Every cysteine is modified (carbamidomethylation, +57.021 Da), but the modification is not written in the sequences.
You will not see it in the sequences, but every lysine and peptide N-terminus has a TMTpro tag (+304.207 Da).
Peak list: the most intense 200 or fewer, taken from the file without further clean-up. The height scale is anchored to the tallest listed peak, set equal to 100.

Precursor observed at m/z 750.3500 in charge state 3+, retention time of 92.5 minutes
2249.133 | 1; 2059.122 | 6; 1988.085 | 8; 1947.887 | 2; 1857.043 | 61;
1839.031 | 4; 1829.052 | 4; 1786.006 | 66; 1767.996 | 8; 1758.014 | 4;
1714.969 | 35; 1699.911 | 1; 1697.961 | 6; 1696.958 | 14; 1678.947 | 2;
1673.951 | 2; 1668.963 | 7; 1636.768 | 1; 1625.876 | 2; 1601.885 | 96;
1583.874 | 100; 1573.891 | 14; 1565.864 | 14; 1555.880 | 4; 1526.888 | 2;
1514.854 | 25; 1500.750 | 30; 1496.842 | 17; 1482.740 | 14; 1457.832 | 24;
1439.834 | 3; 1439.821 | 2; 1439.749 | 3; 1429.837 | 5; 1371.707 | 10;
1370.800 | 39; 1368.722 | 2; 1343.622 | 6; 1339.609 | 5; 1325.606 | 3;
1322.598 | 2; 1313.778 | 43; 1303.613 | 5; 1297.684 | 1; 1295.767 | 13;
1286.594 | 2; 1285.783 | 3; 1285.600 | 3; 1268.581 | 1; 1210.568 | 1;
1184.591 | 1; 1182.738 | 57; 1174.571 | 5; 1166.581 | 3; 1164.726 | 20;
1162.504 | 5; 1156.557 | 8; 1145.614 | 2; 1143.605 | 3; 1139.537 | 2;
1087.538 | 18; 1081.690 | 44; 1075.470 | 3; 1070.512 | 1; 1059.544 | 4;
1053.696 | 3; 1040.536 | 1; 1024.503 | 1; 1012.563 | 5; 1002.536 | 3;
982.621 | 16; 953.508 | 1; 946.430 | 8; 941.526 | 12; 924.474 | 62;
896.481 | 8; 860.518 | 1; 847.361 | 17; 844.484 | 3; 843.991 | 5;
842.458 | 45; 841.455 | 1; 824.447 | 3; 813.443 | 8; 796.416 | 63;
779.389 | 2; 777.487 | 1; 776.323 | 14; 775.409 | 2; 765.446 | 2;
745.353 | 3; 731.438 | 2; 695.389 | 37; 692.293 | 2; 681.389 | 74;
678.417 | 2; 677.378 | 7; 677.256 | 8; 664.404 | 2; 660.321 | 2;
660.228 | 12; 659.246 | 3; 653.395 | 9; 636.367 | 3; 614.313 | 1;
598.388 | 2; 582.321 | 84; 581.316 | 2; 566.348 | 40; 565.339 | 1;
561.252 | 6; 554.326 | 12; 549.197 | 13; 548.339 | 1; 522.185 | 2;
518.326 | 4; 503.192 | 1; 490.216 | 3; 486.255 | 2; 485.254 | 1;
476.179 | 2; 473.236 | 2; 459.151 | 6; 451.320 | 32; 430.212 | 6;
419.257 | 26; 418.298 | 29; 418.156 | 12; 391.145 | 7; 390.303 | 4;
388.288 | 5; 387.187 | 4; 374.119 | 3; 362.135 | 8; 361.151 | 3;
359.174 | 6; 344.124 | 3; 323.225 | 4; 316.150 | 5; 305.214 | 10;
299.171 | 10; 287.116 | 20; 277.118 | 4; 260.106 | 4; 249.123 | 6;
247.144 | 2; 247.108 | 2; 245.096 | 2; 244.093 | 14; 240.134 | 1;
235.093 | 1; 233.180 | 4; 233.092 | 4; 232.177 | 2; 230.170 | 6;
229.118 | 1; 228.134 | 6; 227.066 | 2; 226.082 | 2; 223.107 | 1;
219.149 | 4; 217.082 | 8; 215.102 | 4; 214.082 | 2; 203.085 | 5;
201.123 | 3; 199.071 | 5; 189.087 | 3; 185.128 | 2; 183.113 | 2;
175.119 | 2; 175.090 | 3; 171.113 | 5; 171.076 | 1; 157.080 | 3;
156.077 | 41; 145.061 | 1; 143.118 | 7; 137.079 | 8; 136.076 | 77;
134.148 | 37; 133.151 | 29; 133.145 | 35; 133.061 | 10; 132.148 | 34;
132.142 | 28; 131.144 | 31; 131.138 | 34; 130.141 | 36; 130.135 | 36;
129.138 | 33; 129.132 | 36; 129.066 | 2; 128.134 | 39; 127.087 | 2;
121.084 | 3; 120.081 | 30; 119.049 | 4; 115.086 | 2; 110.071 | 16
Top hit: NYVDQYSEVAVQMMMH, 99%
Molecular formula: C91[13C]7H150N22[15N]2O30S3; Precursor error: -0.3 ppm; Share of listed intensity explained: 45%; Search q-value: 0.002; Protein match: Prosaposin (Psap, P10960); Location: 242-257; Species: Rattus norvegicus; Precursor neutral mass: 2248.028 Da; Specificity: one end was not made by the enzyme
Peaks accounted for: 582.321 b2, 136.076 immonium Y, 681.389 b3, 796.416 b4, 924.474 b5, 156.077 y1, 128.134 reporter ion, 134.148 reporter ion, 129.132 reporter ion, 130.135 reporter ion, 130.141 reporter ion, 133.145 reporter ion, 132.148 reporter ion, 131.138 reporter ion, 129.138 reporter ion, 131.144 reporter ion, 133.151 reporter ion, 132.142 reporter ion, 419.257 b1, 287.116 y2, 1087.538 b6, 847.361 y7, 110.071 immonium H, 776.323 y6, 549.197 y4, 554.326 a2, 660.228 y5-NH3, 418.156 y3, 299.171 internal AVQ, 305.214 cleaved tag, 653.395 a3, 137.079 immonium Y iso1, 896.481 a5, 677.256 y5, 1156.557 b7-H2O, 946.430 y8, 391.145 internal QMM, 430.212 internal AVQM, 359.174 internal VQM, 1162.504 y10, 1174.571 b7, 316.150 internal SEV, 1303.613 b8, 387.187 internal SEVA, 1059.544 a6, 1285.600 b8-H2O, 157.080 y1 iso1, 1075.470 y9, 490.216 internal VQMM, 1286.594 b8-H2O iso1, 779.389 b4-NH3, 522.185 internal QMMM, 1070.512 b6-NH3

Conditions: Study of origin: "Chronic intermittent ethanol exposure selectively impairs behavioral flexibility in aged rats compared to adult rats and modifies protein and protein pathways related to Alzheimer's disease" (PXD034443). The sample originates from Rattus norvegicus. Sample details: material: hippocampus; time: aged (70 weeks old at start); tmt mix: ethanol gavage and water gavage rats; fraction: 23. Cleavage enzyme: trypsin. The instrument was Q Exactive HF.